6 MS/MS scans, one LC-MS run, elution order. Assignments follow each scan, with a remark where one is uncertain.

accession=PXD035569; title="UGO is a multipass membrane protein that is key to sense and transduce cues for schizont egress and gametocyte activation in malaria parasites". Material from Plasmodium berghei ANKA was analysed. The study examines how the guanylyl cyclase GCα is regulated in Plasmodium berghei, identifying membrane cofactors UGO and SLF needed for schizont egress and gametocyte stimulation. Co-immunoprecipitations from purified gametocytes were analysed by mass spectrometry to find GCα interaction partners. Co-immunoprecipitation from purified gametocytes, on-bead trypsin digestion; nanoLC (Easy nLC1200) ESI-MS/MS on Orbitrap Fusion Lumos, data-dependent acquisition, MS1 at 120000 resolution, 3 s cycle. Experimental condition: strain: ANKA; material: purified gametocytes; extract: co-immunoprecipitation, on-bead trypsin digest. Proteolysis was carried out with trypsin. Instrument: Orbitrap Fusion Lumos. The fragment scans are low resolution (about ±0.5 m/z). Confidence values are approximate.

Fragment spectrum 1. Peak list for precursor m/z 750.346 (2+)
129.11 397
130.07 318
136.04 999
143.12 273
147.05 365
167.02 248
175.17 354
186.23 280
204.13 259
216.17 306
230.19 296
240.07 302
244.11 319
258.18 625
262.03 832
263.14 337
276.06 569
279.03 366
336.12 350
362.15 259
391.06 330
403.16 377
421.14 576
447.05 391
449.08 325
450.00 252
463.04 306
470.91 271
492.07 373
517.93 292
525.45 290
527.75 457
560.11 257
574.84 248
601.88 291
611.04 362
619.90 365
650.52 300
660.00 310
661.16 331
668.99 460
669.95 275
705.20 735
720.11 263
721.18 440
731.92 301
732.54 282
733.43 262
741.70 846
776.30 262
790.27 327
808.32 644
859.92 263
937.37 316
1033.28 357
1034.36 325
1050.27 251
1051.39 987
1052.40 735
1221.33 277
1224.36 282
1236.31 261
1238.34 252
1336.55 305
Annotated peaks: 147.05 = y1+ | 276.06 = y2+ | 391.06 = y3+ | 492.07 = y4+ | 721.18 = y6+ | 808.32 = y7+ | 937.37 = y8+ | 1051.39 = y9+ | 1336.55 = y12+ | 668.99 = y12++ | 279.03 = b2+ | 336.12 = b3+ | 449.08 = b4+ | 1224.36 = b11+ | 129.11 = y1-H2O+ | 421.14 = a4+ | 1052.40 = y9+ 13C
Call: YN[+0.9840]GINESTKTDEK (confident)
Molecular formula: C62H98N16O27 | Calculated monoisotopic mass: 1498.6787 Da | Cleavages seen: 11 of 12 | Source protein: Tryptophan-rich protein (PBANKA_0623100, A0A509AI62)

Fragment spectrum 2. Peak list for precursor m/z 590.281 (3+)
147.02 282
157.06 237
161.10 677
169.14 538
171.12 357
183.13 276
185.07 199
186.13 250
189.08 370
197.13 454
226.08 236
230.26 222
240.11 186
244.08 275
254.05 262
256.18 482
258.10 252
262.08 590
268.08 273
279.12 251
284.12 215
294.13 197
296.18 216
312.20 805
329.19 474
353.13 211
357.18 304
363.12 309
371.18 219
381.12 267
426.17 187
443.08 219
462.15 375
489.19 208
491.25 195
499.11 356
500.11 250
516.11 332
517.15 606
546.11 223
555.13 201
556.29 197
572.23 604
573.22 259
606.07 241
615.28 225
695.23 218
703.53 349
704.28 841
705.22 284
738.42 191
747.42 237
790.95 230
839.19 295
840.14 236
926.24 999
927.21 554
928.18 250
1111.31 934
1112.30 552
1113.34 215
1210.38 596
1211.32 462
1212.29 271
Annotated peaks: 839.19 = y6+ | 926.24 = y7+ | 1111.31 = y8+ | 371.18 = y8+++ | 1210.38 = y9+ | 606.07 = y9++ | 704.28 = y11++ | 747.42 = y12++ | 790.95 = y13++ | 189.08 = b2+ | 363.12 = b4+ | 738.42 = y12-H2O++ | 258.10 = b3-H2O+ | 161.10 = a2+ | 927.21 = y7+ 13C | 1112.30 = y8+ 13C | 1211.32 = y9+ 13C
Call: TSSSPVVK[+57.0215]SFNRNEC[+57.0215] (probable)
Molecular formula: C72H117N23O27S | Calculated monoisotopic mass: 1767.8210 Da | Cleavages seen: 7 of 14

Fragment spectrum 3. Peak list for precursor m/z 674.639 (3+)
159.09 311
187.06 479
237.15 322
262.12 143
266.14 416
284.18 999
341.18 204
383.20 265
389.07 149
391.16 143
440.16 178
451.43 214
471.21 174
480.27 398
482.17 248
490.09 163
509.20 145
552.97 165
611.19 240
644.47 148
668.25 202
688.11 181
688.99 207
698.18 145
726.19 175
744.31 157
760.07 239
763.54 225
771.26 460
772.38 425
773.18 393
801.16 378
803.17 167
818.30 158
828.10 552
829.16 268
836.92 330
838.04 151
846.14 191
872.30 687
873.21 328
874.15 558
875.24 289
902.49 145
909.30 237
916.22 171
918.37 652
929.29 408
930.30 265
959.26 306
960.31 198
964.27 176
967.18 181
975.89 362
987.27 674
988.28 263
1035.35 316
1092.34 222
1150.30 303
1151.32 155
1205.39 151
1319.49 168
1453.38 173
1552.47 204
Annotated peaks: no ion series assigned
Call: unassigned

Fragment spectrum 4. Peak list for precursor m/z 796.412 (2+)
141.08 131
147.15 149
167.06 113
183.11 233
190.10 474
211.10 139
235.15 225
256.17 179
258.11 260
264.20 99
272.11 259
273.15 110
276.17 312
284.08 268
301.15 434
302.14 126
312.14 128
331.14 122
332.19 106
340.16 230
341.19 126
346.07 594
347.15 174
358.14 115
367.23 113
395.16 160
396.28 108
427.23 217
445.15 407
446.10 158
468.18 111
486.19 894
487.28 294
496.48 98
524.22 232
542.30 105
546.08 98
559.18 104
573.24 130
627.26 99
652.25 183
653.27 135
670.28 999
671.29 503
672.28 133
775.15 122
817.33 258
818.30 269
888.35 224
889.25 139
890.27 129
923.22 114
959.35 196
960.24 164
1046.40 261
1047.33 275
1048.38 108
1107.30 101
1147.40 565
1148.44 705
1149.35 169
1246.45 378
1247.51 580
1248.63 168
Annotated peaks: 147.15 = y1+ | 276.17 = y2+ | 486.19 = y4+ | 573.24 = y5+ | 670.28 = y6+ | 817.33 = y7+ | 888.35 = y8+ | 959.35 = y9+ | 1046.40 = y10+ | 1147.40 = y11+ | 1246.45 = y12+ | 346.07 = b2+ | 445.15 = b3+ | 546.08 = b4+ | 775.15 = b7+ | 468.18 = y4-H2O+ | 652.25 = y6-H2O+ | 190.10 = a1+ | 446.10 = b3+ 13C | 487.28 = y4+ 13C | 671.29 = y6+ 13C | 889.25 = y8+ 13C
Call: [+57.0215]-C[+57.0215]KVTSAAFPSPIEK (possible); else C[+57.0215]K[+57.0215]VTSAAFPSPIEK (unlikely)

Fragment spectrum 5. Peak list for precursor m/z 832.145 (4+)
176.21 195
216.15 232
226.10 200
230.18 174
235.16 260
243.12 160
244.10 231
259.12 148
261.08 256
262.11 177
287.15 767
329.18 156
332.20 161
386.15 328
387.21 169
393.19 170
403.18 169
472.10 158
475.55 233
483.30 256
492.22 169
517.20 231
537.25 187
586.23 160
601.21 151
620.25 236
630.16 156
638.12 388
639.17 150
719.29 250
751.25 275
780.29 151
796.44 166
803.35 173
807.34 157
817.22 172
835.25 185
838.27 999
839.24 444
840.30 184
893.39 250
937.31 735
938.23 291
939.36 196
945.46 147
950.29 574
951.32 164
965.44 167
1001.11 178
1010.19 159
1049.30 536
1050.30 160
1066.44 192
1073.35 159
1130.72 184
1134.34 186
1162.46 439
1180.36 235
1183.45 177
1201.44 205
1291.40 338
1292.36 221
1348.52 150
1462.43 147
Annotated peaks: 537.25 = y4+ | 638.12 = y5+ | 751.25 = y6+ | 838.27 = y7+ | 937.31 = y8+ | 1066.44 = y9+ | 1180.36 = y10+ | 835.25 = y14++ | 287.15 = b2+ | 386.15 = b3+ | 620.25 = b5+ | 719.29 = b6+ | 492.22 = b8++ | 1201.44 = b10+ | 601.21 = b10++ | 893.39 = b15++ | 1073.35 = b18++ | 1130.72 = b19++ | 1049.30 = y9-NH3+ | 1162.46 = y10-H2O+ | 1291.40 = y11-NH3+ | 965.44 = b8-H2O+ | 1183.45 = b10-H2O+ | 259.12 = a2+ | 483.30 = b4+ or b8-H2O++ | 950.29 = b16-H2O++ or b16-NH3++ | 639.17 = y5+ 13C | 839.24 = y7+ 13C | 938.23 = y8+ 13C | 1050.30 = y9-NH3+ 13C | 1292.36 = y11-NH3+ 13C
Call: [+57.0215]-TQVPHVYTMSPTKEEMTQNEVSITC[+57.0215]MVK (possible); else TQVPH[+57.0215]VYTMSPTKEEMTQNEVSITC[+57.0215]MVK (unlikely)

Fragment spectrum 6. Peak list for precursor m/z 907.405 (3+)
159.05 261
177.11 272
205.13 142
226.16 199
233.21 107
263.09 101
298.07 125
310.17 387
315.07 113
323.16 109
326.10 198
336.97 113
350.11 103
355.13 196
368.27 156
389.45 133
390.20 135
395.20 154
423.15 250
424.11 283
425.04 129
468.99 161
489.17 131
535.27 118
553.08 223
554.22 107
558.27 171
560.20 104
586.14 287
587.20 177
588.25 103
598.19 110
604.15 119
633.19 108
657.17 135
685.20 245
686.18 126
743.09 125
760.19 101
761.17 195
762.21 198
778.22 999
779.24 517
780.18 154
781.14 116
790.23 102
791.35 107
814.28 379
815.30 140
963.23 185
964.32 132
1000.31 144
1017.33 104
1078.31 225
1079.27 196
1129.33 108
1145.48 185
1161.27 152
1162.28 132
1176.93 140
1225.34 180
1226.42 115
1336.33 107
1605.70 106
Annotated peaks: 310.17 = y2+ | 424.11 = y3+ | 553.08 = y4+ | 778.22 = y6+ | 963.23 = y8+ | 1078.31 = y9+ | 1225.34 = y10+ | 1176.93 = y19++ | 790.23 = b7+ | 760.19 = y6-H2O+ | 761.17 = y6-NH3+ or y12-H2O++ | 159.05 = immonium W | 554.22 = y4+ 13C | 779.24 = y6+ 13C | 964.32 = y8+ 13C | 1226.42 = y10+ 13C
Call: GFYPPDIYVEWQM[+15.9949]N[+0.9840]GQPQENYK (possible); else GFYPPDIYVEWQM[+15.9949]NGQPQEN[+0.9840]YK (unlikely); else GFYPPDIYVEWQM[+15.9949]NGQPQ[+0.9840]ENYK (unlikely); else GFYPPDIYVEWQM[+15.9949]NGQ[+0.9840]PQENYK (unlikely)